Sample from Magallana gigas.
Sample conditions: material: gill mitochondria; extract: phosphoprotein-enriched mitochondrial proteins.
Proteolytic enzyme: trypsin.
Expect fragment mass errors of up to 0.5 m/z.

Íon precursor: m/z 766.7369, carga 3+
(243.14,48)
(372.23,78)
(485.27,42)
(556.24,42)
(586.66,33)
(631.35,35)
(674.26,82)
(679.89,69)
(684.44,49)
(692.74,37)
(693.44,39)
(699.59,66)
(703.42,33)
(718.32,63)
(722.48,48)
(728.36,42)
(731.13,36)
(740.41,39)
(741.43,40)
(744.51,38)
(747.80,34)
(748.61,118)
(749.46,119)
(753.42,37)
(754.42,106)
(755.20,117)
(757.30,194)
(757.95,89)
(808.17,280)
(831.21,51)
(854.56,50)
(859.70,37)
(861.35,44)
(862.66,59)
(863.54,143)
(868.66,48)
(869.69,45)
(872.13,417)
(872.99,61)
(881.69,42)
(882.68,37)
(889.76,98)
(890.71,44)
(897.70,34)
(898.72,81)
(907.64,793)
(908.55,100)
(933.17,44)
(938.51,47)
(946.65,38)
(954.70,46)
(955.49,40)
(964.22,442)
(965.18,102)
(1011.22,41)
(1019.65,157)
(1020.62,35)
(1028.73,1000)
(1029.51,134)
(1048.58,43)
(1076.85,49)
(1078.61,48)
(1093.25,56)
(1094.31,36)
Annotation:
y_5: 674.26
y_14++: 808.17
y_15++: 872.13
y_16++: 907.64
y_17++: 964.22
y_18++: 1028.73
y_19++: 1093.25
b_2: 243.14
b_3: 372.23
b_4: 485.27
b_5: 556.24
b_6: 684.44
y_6-H2O: 753.42
y_6-NH3: 754.42
y_8-H2O: 938.51
y_13-H2O++: 748.61
y_16-H2O++: 898.72
y_18-H2O++: 1019.65
y_13++ or a_7: 757.30
Interpretation: LEELAQTEVLDTGKPIWEAR, near certain
Mods: none; Molecular formula: C102H164N26O34; Explained intensity: 62%; Bonds covered: 7 of 19